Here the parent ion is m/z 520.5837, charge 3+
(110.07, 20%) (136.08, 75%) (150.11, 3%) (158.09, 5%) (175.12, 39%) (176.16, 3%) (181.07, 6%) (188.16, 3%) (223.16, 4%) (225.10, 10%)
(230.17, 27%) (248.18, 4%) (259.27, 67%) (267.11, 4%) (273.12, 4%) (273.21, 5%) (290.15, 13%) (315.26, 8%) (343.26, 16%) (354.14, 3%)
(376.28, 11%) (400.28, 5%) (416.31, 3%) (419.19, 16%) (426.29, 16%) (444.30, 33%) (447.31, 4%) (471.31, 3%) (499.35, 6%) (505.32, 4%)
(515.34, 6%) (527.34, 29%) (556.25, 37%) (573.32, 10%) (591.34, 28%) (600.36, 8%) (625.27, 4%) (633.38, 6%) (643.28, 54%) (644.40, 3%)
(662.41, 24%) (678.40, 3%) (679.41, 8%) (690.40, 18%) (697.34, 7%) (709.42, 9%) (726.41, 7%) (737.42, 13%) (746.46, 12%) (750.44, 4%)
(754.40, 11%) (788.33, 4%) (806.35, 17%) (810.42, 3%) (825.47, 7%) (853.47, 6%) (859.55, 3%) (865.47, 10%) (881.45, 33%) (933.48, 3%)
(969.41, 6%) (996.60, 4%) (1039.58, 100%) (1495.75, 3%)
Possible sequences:
#1 (+229.16)-LTM(+15.99)YYSHEDR - 99%
Formula: C65[13C]4H103N16[15N]O22S | Monoisotopic mass: 1558.7289 Da | Intensity explained: 56% | Bonds covered: 9 of 9 | Neutral mass: 1558.729 Da
Peak identities: immonium H (110.07), immonium Y (136.08), y(1)-NH3+ (158.09), y(1)+ (175.12), internal SH (225.10), intact tag (230.17), internal HE (267.11), y(2)-NH3+ (273.12), y(2)+ (290.15), a(1)+ (315.26), b(1)+ (343.26), internal SHE (354.14), a(2)+ (416.31), y(3)+ (419.19), b(2)-H2O+ (426.29), b(2)+ (444.30), b(3)-CH4SO+ (527.34), y(4)+ (556.25), b(3)+ (591.34), y(5)-H2O+ (625.27), y(5)+ (643.28), b(4)-CH4SO+ (690.40), a(4)+ (726.41), b(4)+ (754.40), y(6)-H2O+ (788.33), y(6)+ (806.35), b(5)-CH4SO+ (853.47), y(7)+ (969.41)

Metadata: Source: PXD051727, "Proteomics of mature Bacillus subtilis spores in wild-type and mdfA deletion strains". The sample analysed here came from Bacillus subtilis PY79. Sample conditions: strain: PY79; material: mature spores; extract: high pH reversed-phase peptide fraction; fraction: 2. enzyme=trypsin. Recorded on Orbitrap Fusion.